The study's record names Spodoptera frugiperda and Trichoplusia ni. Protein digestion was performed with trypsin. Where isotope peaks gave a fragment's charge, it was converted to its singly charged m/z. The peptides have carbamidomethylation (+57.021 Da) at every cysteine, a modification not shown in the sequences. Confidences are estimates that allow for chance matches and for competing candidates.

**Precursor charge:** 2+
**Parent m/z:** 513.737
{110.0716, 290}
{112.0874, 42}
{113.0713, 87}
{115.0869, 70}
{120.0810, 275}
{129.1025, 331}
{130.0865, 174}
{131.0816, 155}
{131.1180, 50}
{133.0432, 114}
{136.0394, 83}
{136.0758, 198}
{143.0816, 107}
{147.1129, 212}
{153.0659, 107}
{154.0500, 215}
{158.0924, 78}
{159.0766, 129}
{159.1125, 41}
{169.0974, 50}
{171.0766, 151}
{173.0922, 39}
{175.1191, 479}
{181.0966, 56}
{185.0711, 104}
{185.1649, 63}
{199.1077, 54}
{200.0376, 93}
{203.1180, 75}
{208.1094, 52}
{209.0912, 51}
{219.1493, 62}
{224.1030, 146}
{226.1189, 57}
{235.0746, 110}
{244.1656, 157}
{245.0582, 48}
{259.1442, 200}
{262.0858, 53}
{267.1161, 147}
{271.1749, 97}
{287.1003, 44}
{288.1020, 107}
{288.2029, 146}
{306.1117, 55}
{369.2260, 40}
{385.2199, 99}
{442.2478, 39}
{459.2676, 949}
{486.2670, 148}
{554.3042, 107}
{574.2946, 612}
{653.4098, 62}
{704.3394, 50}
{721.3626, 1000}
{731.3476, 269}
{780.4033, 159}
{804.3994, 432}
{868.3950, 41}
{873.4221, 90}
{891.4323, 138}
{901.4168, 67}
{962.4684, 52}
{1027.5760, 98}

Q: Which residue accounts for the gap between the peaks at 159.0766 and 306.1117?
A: The gap equals 147.0351 and corresponds to methionine (M) with oxidation, which has a residue mass of 147.0354.

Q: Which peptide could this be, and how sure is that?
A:
  ASM(ox)FDGNIR 0.99

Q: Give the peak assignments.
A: 175.1191 is y1, 288.2029 is y2, 459.2676 is y4, 574.2946 is y5, 721.3626 is y6, 868.3950 is y7, 159.0766 is b2, 306.1117 is b3, 158.0924 is y1-17, 271.1749 is y2-17, 385.2199 is y3-17, 704.3394 is y6-17, 804.3994 is y7-64, 891.4323 is y8-64, 288.1020 is b3-18, 131.0816 is a2, 235.0746 is internal SM(ox), 287.1003 is internal DGN, 112.0874 is imm(R-17), 120.0810 is imm(F)

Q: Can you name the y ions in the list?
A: y1, y2, y4, y5, y6 and y7.

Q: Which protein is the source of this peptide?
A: DNA polymerase alpha subunit B (SFRICE_002105, A0A2H1WZ21, Spodoptera frugiperda), residues 370 to 378; it is shared, with other genes numbering 1.